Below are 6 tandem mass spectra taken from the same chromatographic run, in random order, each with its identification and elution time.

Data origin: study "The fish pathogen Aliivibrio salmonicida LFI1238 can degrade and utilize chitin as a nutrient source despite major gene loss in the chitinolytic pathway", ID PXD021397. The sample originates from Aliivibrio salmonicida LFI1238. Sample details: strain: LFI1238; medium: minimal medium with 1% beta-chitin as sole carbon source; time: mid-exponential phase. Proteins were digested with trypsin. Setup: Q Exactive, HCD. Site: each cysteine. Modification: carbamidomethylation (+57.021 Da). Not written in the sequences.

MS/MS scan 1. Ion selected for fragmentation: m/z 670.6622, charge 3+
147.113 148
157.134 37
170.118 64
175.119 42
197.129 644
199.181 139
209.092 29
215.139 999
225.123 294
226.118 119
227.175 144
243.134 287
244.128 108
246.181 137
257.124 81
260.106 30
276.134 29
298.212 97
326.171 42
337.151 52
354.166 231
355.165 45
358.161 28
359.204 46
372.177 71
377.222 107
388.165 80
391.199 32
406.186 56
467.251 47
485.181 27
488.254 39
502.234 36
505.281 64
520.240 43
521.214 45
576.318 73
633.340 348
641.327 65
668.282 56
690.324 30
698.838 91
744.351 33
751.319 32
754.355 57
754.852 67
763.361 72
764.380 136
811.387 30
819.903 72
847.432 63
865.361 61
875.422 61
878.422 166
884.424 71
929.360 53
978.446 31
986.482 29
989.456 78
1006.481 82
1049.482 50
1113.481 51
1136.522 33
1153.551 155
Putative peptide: EIELEDKFQNMGAQMVK
Confidence: 99%
Assignments: 147.113 [y1], 246.181 [y2], 377.222 [y3], 505.281 [y4], 576.318 [y5], 633.340 [y6], 764.380 [y7], 878.422 [y8], 1006.481 [y9], 1153.551 [y10], 641.327 [y11²⁺], 698.838 [y12²⁺], 763.361 [y13²⁺], 819.903 [y14²⁺], 884.424 [y15²⁺], 243.134 [b2], 372.177 [b3], 488.254 [y4-NH3], 989.456 [y9-NH3], 1136.522 [y10-NH3], 690.324 [y12-NH3²⁺], 754.355 [y13-H2O²⁺], 754.852 [y13-NH3²⁺], 811.387 [y14-NH3²⁺], 875.422 [y15-H2O²⁺], 225.123 [b2-H2O], 354.166 [b3-H2O], 467.251 [b4-H2O], 986.482 [b8-H2O], 744.351 [b13-H2O²⁺], 215.139 [a2], 244.128 [internal DK], 257.124 [internal GAQ], 260.106 [internal QM], 276.134 [internal FQ], 358.161 [internal LED], 388.165 [internal MGAQ], 391.199 [internal DKF], 520.240 [internal EDKF]
Elution time: 36.6 minutes

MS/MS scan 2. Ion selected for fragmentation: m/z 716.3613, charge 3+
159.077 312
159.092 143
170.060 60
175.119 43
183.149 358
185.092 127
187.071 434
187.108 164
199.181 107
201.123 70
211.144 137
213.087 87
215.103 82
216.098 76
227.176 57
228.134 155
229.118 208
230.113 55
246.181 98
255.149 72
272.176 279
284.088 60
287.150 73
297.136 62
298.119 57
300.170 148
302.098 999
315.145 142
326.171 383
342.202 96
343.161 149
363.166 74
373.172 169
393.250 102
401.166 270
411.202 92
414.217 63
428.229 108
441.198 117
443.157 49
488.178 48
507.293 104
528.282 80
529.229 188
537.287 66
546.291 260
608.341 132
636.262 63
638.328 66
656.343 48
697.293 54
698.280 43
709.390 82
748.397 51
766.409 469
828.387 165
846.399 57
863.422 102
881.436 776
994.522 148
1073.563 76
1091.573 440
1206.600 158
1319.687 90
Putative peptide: DADVQWIIDPLDGTTNFVK
Confidence: 99%
Assignments: 246.181 [y2], 393.250 [y3], 507.293 [y4], 608.341 [y5], 709.390 [y6], 766.409 [y7], 881.436 [y8], 994.522 [y9], 1091.573 [y10], 546.291 [y10²⁺], 1206.600 [y11], 1319.687 [y12], 187.071 [b2], 302.098 [b3], 401.166 [b4], 529.229 [b5], 828.387 [b7], 748.397 [y7-H2O], 863.422 [y8-H2O], 1073.563 [y10-H2O], 537.287 [y10-H2O²⁺], 284.088 [b3-H2O], 697.293 [b6-H2O], 698.280 [b6-NH3], 159.077 [a2], 373.172 [a4], 183.149 [internal PL-CO], 185.092 [internal DP-CO], 187.108 [internal DV-CO], 199.181 [internal II-CO], 201.123 [internal ID-CO], 211.144 [internal PL], 213.087 [internal DP], 215.103 [internal DV], 216.098 [internal TN], 227.176 [internal II], 228.134 [internal VQ], 229.118 [internal ID], 272.176 [internal WI-CO], 287.150 [internal QW-CO], 300.170 [internal WI], 315.145 [internal QW], 326.171 [internal IDP], 342.202 [internal IID], 343.161 [internal DVQ], 363.166 [internal TNF], 414.217 [internal VQW], 428.229 [internal QWI], 441.198 [internal DPLD], 528.282 [internal WIID], 159.092 [immonium W]
Elution time: 66.7 minutes

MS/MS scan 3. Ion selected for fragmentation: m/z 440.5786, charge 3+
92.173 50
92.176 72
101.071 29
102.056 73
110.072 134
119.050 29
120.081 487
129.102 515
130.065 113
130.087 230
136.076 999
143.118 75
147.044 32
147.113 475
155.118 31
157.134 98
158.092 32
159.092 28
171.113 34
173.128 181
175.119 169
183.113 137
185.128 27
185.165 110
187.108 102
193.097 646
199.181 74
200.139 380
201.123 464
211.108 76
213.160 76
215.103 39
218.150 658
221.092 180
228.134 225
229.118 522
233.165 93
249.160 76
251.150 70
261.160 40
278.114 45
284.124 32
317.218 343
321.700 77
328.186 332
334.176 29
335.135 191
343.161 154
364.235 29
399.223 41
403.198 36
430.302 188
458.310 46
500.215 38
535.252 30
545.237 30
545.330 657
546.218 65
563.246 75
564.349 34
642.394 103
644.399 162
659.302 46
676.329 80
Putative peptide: GYNLDLVDLVAK
Confidence: 99%
Assignments: 147.113 [y1], 218.150 [y2], 317.218 [y3], 430.302 [y4], 545.330 [y5], 644.399 [y6], 221.092 [b2], 335.135 [b3], 563.246 [b5], 676.329 [b6], 129.102 [y1-H2O], 130.087 [y1-NH3], 200.139 [y2-H2O], 201.123 [y2-NH3], 545.237 [b5-H2O], 546.218 [b5-NH3], 659.302 [b6-NH3], 193.097 [a2], 535.252 [a5], 143.118 [internal VA-CO], 171.113 [internal VA], 185.165 [internal LV-CO], 187.108 [internal VD-CO], 213.160 [internal LV], 215.103 [internal VD], 228.134 [internal NL], 229.118 [internal LD], 278.114 [internal YN], 328.186 [internal DLV], 343.161 [internal NLD], 399.223 [internal DLVA], 136.076 [immonium Y]
Elution time: 50.0 minutes

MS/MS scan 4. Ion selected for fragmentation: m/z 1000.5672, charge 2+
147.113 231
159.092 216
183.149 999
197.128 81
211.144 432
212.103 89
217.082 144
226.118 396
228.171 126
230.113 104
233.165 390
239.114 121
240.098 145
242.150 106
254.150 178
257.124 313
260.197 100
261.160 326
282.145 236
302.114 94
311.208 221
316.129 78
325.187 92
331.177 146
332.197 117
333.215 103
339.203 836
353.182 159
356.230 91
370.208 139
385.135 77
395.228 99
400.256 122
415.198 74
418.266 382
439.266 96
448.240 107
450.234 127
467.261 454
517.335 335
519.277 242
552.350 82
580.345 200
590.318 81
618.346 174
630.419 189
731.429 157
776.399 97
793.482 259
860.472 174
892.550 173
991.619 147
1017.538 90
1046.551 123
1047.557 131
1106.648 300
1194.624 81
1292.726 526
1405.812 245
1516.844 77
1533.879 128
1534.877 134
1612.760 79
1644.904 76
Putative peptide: GAPIQQLWDVVYIVGTLK
Confidence: 99%
Assignments: 147.113 [y1], 260.197 [y2], 418.266 [y4], 517.335 [y5], 630.419 [y6], 793.482 [y7], 892.550 [y8], 991.619 [y9], 1106.648 [y10], 1292.726 [y11], 1405.812 [y12], 1533.879 [y13], 226.118 [b3], 339.203 [b4], 467.261 [b5], 400.256 [y4-H2O], 1516.844 [y13-NH3], 1644.904 [y14-NH3], 450.234 [b5-NH3], 311.208 [a4], 439.266 [a5], 183.149 [internal PI-CO], 211.144 [internal PI], 242.150 [internal IQ], 257.124 [internal QQ], 302.114 [internal WD], 370.208 [internal IQQ], 415.198 [internal LWD], 580.345 [internal PIQQL], 159.092 [immonium W], 1534.877 [y13 isotope]
Elution time: 74.0 minutes

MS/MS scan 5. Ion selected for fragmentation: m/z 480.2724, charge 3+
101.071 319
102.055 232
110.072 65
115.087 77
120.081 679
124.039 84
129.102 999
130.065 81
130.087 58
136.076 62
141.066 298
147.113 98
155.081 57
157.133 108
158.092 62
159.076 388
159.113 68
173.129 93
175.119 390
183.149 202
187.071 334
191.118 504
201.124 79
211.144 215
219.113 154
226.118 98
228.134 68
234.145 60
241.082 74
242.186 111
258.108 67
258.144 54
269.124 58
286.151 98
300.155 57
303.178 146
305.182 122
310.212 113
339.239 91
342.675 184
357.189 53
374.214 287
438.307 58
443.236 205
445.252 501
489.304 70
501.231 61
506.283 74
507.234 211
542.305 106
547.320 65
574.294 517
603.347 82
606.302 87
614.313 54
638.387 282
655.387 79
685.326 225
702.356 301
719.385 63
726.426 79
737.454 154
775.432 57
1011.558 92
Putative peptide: GELKPLVQEAAQR
Confidence: 99%
Assignments: 175.119 [y1], 303.178 [y2], 374.214 [y3], 445.252 [y4], 574.294 [y5], 702.356 [y6], 1011.558 [y9], 506.283 [y9²⁺], 187.071 [b2], 300.155 [b3], 638.387 [b6], 737.454 [b7], 158.092 [y1-NH3], 286.151 [y2-NH3], 357.189 [y3-NH3], 685.326 [y6-NH3], 342.675 [y6-H2O²⁺], 159.076 [a2], 310.212 [internal PLV], 339.239 [internal LKP], 438.307 [internal KPLV], 101.071 [immonium Q], 102.055 [immonium E]
Elution time: 18.5 minutes

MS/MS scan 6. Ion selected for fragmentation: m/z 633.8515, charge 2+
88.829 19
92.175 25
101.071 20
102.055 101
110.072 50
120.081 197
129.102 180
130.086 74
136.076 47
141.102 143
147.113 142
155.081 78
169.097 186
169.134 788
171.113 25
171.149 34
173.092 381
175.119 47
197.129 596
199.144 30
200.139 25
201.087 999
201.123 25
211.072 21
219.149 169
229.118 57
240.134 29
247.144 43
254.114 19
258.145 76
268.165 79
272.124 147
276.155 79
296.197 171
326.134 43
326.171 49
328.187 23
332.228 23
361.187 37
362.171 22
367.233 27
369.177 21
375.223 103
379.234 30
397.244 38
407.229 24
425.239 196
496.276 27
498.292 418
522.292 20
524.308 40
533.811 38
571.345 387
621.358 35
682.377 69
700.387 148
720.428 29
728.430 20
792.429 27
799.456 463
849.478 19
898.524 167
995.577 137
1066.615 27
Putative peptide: AEAPVVEPVVEK
Confidence: 99%
Assignments: 147.113 [y1], 276.155 [y2], 375.223 [y3], 571.345 [y5], 700.387 [y6], 799.456 [y7], 898.524 [y8], 995.577 [y9], 498.292 [y9²⁺], 1066.615 [y10], 533.811 [y10²⁺], 201.087 [b2], 272.124 [b3], 369.177 [b4], 129.102 [y1-H2O], 130.086 [y1-NH3], 258.145 [y2-H2O], 682.377 [y6-H2O], 254.114 [b3-H2O], 173.092 [a2], 141.102 [internal AP-CO], 169.097 [internal AP], 169.134 [internal PV-CO], 171.149 [internal VV-CO], 197.129 [internal PV], 199.144 [internal VV], 201.123 [internal VE-CO], 229.118 [internal VE], 268.165 [internal APV], 296.197 [internal PVV], 326.171 [internal VEP], 328.187 [internal VVE], 367.233 [internal APVV], 425.239 [internal PVVE], 522.292 [internal PVVEP], 621.358 [internal PVVEPV], 102.055 [immonium E]
Elution time: 22.3 minutes